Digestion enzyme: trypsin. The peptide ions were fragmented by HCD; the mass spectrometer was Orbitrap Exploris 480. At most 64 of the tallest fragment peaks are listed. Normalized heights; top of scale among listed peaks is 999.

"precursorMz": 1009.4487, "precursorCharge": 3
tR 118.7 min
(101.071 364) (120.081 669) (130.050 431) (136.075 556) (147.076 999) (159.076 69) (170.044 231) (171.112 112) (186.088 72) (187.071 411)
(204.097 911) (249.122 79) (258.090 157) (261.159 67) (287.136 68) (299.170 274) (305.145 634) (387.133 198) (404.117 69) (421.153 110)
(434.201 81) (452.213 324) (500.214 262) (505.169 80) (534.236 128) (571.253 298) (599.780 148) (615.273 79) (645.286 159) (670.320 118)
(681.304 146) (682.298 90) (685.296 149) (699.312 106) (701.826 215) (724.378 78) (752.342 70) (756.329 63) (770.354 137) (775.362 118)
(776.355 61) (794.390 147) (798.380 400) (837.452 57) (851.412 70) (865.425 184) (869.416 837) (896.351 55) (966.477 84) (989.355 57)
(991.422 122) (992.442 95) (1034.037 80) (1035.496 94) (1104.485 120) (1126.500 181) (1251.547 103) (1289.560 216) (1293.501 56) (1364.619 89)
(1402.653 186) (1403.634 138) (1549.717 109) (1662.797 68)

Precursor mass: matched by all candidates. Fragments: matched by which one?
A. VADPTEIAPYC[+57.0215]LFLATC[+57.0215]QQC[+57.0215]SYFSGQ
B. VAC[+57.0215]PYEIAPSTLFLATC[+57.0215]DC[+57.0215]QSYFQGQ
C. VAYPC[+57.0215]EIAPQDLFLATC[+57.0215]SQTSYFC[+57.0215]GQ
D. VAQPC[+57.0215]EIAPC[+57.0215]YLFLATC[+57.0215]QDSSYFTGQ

D, which is VAQPC[+57.0215]EIAPC[+57.0215]YLFLATC[+57.0215]QDSSYFTGQ. Counting the matched b and y ions gives 3 for A, 3 for B, 3 for C and 17 for D.

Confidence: very high
Peak annotations:
101.071	immonium Q
120.081	immonium F
130.050	y1-NH3
136.075	immonium Y
147.076	y1
159.076	int. TG
171.112	b2
186.088	y2-H2O
187.071	y2-NH3
204.097	y2
249.122	int. FT
258.090	int. PC[+57.0215]
261.159	int. LF
287.136	y3-H2O
299.170	b3
305.145	y3
387.133	int. PC[+57.0215]E
421.153	int. PC[+57.0215]Y
434.201	y4-H2O
452.213	y4
500.214	int. PC[+57.0215]EI
505.169	int. TC[+57.0215]QD
534.236	int. PC[+57.0215]YL
571.253	int. PC[+57.0215]EIA
615.273	y5
681.304	int. PC[+57.0215]YLF
685.296	b6
794.390	int. PC[+57.0215]YLFL
798.380	b7
851.412	b8-H2O
869.416	b8
966.477	b9
1126.500	b10
1289.560	b11
1293.501	y11
1402.653	b12
1549.717	b13
1662.797	b14